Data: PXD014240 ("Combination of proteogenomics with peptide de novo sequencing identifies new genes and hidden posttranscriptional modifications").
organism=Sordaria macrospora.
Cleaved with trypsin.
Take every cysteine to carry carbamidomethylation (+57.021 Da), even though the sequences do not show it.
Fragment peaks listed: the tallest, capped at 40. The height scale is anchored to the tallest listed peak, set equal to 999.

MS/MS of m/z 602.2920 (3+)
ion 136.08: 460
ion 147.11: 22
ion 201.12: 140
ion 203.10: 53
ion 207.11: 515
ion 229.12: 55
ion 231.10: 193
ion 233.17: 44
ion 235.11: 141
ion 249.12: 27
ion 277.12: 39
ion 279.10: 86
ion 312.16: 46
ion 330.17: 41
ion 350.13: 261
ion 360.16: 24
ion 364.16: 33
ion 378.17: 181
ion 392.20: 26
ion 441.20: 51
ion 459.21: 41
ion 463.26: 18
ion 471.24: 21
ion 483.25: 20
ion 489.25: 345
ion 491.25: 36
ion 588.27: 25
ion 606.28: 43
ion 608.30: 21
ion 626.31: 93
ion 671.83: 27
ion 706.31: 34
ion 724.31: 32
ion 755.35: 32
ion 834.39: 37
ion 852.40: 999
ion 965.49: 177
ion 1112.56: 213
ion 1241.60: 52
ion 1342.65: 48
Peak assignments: immonium Y 136.08; y1 147.11; internal DI-28 201.12; internal TE-28 203.10; a2 207.11; internal DI 229.12; internal TE 231.10; b2 235.11; internal EF-28 249.12; internal EF 277.12; internal YD 279.10; internal DIT-18 312.16; internal DIT 330.17; b3 350.13; internal TEF-18 360.16; internal PEH 364.16; internal TEF 378.17; y4 392.20; internal DITE 459.21; y9^2+ 483.25; y5 489.25; internal ITEF 491.25; y6 626.31; y12^2+ 671.83; y7 755.35; y8-18 834.39; y8 852.40; y9 965.49; y10 1112.56; y11 1241.60; y12 1342.65
Best candidate: AYDITEFLPEHPGGMK [99%]
PTMs: none
Molecular formula: C82H121N19O25S
Calculated mass: 1803.8502 Da
Intensity explained: 94%
Cleavages seen: 12 of 15
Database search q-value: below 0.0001
Protein match: L-lactate dehydrogenase (cytochrome) (SMACR_00944, A0A8S8ZPE8)
Protein's organism: Sordaria macrospora
Neutral mass: 1803.854 Da